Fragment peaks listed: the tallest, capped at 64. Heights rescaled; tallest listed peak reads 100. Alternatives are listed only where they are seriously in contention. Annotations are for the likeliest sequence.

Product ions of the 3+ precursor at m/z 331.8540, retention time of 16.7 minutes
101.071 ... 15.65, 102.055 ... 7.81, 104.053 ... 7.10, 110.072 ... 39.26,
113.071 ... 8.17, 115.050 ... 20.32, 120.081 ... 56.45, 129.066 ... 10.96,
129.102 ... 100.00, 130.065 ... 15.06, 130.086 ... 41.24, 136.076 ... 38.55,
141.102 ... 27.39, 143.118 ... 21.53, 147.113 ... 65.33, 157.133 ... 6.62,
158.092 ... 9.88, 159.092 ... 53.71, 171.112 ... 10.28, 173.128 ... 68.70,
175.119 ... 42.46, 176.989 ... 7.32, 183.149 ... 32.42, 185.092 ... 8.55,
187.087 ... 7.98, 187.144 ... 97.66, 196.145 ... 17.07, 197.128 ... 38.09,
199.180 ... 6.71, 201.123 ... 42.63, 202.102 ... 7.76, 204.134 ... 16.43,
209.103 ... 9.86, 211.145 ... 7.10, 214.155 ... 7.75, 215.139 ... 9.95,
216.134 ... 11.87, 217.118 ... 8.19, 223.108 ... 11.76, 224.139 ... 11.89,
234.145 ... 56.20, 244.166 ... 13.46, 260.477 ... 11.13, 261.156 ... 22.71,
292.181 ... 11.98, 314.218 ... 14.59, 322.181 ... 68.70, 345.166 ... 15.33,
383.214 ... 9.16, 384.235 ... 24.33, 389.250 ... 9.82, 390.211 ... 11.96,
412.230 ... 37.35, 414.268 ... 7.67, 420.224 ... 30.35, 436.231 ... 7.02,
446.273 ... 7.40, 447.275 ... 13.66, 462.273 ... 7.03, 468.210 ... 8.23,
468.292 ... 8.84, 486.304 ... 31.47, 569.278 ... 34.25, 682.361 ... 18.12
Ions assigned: 175.119 (y1), 383.214 (y3), 569.278 (y5), 682.361 (y6), 390.211 (y7 2+), 260.477 (y7 3+), 215.139 (b2), 158.092 (y1-NH3), 197.128 (b2-H2O), 187.144 (a2), 102.055 (Imm-E), 110.072 (Imm-H)
Interpretation: TIPLGEHAR
P(correct): 50%
Runners-up: TIPIGEHAR, 50%
These differ only by I and L, which have the same mass.

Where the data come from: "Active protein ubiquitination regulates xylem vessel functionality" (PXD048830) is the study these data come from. Organism(s): Arabidopsis thaliana. Arabidopsis seedlings carrying inducible VND7-VP16-GR, vector control, and seiv6 or seiv9 suppressor mutants were treated with dexamethasone or DMSO for 6 h. Ubiquitinated peptides were enriched and profiled to see how VND7 induction changes ubiquitination and how seiv mutations disturb it. Conditions of this sample: material: seedling; treatment: dexamethasone (DEX); dose: 10 uM; time: 6 h; medium: Murashige and Skoog medium; extract: ubiquitin remnant (K-ε-GG) peptide immunoprecipitation. The enzyme used for digestion was trypsin. Instrument: Q Exactive Plus; fragmentation: HCD.